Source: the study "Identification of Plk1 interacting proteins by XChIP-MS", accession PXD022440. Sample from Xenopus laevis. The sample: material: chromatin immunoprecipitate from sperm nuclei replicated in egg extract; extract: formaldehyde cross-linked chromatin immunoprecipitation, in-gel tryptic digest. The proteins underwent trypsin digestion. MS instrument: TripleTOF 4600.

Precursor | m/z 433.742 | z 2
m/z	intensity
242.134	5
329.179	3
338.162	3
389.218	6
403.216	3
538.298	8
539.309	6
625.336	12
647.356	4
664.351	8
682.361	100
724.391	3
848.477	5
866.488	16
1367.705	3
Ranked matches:
1. ALGSSLYR [90%]
Mods: none
Cleavages seen: 3 of 7
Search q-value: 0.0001
Protein: Complex III subunit 9 (uqcr10.S, A9UM09)
Position in protein: 2-9
Residues whose order the peaks leave open: A1-L2, S5-R8
Fragment matches: {"b(4)": 329.179, "y(7)-H2O^2": 389.218, "y(4)": 538.298, "y(5)": 625.336, "y(6)-H2O": 664.351, "y(6)": 682.361}